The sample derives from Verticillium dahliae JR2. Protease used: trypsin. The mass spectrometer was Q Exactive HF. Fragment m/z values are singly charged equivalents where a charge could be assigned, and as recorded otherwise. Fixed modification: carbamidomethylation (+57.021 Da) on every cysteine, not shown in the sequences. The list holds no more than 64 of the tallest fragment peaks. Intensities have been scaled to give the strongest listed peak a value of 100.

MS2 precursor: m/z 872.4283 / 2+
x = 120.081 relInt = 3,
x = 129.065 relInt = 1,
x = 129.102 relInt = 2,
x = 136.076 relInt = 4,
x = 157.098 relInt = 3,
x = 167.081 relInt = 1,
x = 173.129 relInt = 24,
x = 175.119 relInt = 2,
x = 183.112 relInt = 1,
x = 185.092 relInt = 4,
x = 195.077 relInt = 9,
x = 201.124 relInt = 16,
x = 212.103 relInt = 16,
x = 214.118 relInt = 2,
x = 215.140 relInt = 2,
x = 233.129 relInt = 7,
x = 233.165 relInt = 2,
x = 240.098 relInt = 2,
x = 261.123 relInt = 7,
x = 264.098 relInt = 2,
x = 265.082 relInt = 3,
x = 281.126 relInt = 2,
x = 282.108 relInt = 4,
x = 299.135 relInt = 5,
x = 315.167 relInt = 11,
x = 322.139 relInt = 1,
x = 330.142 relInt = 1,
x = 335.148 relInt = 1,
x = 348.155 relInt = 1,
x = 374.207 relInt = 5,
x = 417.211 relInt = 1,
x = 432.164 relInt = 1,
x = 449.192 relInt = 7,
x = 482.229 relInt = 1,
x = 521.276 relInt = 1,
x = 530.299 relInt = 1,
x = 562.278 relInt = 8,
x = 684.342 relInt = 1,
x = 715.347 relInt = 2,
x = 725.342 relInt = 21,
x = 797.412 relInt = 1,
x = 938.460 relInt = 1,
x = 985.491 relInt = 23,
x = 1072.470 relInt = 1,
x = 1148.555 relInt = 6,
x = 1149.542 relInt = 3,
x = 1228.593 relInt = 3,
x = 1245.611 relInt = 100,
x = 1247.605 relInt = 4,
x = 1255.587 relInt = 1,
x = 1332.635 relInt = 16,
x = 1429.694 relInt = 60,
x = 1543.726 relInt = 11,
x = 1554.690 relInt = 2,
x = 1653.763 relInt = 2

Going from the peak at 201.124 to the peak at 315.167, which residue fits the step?
The residue matching the gap of 114.043 is asparagine (N), residue mass 114.043.

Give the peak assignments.
175.119 y1; 335.148 y2; 449.192 y3; 562.278 y4; 725.342 y5; 985.491 y7; 1148.555 y8; 1245.611 y9; 1332.635 y10; 1429.694 y11; 715.347 y11 2+; 1543.726 y12; 201.124 b2; 315.167 b3; 432.164 y3-NH3; 1228.593 y9-NH3; 183.112 b2-H2O; 482.229 b5-NH3; 173.129 a2; 157.098 int PS-CO; 167.081 int PS-H2O; 185.092 int PS; 212.103 int NP; 214.118 int VN; 233.129 int PY-CO; 261.123 int PY; 281.126 int NPS-H2O; 299.135 int NPS; 330.142 int SPY-H2O; 348.155 int SPY; 374.207 int PYL; 521.276 int PYLF; 684.342 int PYLFY; 120.081 F immonium; 136.076 Y immonium

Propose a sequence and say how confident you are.
TVNPSPYLFYINCR
Estimated probability: 99%

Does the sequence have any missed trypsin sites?
Zero missed sites.

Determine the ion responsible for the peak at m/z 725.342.
The ion y5 gives the peak at m/z 725.342; it corresponds to the last 5 residues (YINCR), charge 1+.